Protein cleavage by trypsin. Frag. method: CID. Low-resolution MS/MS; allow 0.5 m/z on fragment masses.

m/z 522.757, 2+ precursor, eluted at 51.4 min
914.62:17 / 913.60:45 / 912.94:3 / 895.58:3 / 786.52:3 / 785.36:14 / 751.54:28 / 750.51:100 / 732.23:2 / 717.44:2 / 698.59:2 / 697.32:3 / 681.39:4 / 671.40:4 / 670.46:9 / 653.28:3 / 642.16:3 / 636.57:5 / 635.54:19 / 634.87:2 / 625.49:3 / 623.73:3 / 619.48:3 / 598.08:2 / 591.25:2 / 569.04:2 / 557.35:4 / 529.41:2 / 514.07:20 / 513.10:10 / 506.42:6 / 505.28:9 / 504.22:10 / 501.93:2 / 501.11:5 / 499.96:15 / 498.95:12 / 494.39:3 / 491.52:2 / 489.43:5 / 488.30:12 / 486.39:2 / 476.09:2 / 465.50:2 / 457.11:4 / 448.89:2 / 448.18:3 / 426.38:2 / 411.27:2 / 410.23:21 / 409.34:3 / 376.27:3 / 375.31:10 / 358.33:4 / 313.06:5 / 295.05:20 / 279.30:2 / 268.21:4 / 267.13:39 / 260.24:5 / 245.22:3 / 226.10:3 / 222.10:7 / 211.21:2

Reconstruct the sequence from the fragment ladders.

Since the precursor at m/z 522.757 has charge 2+, its neutral mass is 1043.499 Da.

y ladder from the C-terminus, baseline water + proton = 19.018:
y2 260.24: +241.22 = possibly K/Q + L/I (order not shown)
y3 375.31: +115.07 = D
y4 488.30: +112.99 = L/I
y5 635.54: +147.24 = F
y6 750.51: +114.97 = D
y7 913.60: +163.09 = Y
Gap between the last y ion and the whole peptide (MH+): 130.91 = M

Here is the b series, read from the N-terminus and starting from a proton (1.007):
b2 295.05: +294.04 = possibly F + F, or F + M(+15.99), or M + Y, or M(+15.99) + M(+15.99) (order not shown)
b3 410.23: +115.18 = D
b4 557.35: +147.12 = F
b5 670.46: +113.11 = L/I
b6 785.36: +114.90 = D
Whole peptide (MH+, less water) minus the last b ion: 241.14 = possibly K/Q + L/I (order not shown)

The steps fix MYDFLD[241.22 Da], where a mass stands for residues that they leave open. Mass does not tell L from I, so L stands for either.

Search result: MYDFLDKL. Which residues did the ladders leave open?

- KL: calculated 241.179, observed 241.22
Total: 1043.500 Da calculated, 1043.499 Da from the precursor.

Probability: 99%
Assignments: [(260.24, "y2"), (375.31, "y3"), (488.30, "y4"), (635.54, "y5"), (750.51, "y6"), (913.60, "y7"), (295.05, "b2"), (410.23, "b3"), (557.35, "b4"), (670.46, "b5"), (785.36, "b6"), (358.33, "y3-NH3"), (267.13, "a2"), (514.07, "precursor-H2O²⁺"), (376.27, "y3 M+1"), (411.27, "b3 M+1"), (489.43, "y4 M+1"), (636.57, "y5 M+1"), (671.40, "b5 M+1"), (751.54, "y6 M+1"), (786.52, "b6 M+1"), (914.62, "y7 M+1")]